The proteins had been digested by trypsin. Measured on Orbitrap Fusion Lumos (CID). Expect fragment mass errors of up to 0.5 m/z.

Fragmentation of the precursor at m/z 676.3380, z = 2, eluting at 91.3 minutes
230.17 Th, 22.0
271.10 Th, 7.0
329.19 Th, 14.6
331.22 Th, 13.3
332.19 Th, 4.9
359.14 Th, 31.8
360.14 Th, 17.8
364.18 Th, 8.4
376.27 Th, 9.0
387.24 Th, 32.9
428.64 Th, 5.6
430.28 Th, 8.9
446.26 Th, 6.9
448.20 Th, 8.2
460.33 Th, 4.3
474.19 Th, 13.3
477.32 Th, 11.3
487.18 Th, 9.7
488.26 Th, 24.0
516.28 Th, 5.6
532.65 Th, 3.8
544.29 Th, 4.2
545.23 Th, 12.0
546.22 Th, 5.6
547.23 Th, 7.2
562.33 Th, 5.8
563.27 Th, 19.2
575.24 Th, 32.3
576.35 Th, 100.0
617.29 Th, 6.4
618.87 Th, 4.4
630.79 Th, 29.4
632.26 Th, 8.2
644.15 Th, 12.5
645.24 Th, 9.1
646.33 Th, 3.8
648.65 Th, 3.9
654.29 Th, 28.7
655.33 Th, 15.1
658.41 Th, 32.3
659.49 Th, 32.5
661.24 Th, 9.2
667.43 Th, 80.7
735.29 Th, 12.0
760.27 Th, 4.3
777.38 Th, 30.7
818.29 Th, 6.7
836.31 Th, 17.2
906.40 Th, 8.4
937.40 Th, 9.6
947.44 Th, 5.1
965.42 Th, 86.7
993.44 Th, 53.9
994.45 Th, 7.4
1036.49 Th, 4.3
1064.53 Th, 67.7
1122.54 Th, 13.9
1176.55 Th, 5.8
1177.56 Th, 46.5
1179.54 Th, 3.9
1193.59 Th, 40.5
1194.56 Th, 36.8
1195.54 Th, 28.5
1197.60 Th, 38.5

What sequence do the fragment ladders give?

Precursor m/z = 676.3380, charge = 2+, neutral mass = 1350.661 Da.

y-ion series, C-terminus onward, starting at 19.018 (water plus a proton):
y 387.24: +368.22 = a stretch of undetermined residues
y 516.28: +129.04 = E
y 617.29: +101.01 = T
y 777.38: +160.09 = C(+57.02)
y 906.40: +129.02 = E
y 993.44: +87.04 = S
The gap from the last y ion to the whole peptide (MH+) is 358.23, which corresponds to E with the terminal +229.16

b series read N-terminus first; origin at a proton (1.007):
b1 359.14: +358.13 = E with the terminal +229.16
b2 446.26: +87.12 = S
b3 575.24: +128.98 = E
b4 735.29: +160.05 = C(+57.02)
b5 836.31: +101.02 = T
b6 965.42: +129.11 = E
b7 1064.53: +99.11 = V
b8 1177.56: +113.03 = L/I
Interval from the last b ion to the full peptide (MH+ less H2O): 156.10 = R

matched_peptide = (tmt)-ESEC(cam)TEVLR; calculated_mass = 1350.665 Da. The steps do not tell L from I, so the letters chosen there are not shown by the ladders.

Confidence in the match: 0.99
Labelled peaks:
* 387.24 = y3
* 516.28 = y4
* 617.29 = y5
* 777.38 = y6
* 906.40 = y7
* 993.44 = y8
* 359.14 = b1
* 446.26 = b2
* 575.24 = b3
* 735.29 = b4
* 836.31 = b5
* 965.42 = b6
* 1064.53 = b7
* 1177.56 = b8
* 271.10 = y2-NH3
* 760.27 = y6-NH3
* 488.26 = y8-H2O++
* 818.29 = b5-H2O
* 947.44 = b6-H2O
* 331.22 = a1
* 547.23 = a3
* 937.40 = a6
* 1036.49 = a7
* 667.43 = prec-H2O++
* 994.45 = y8 13C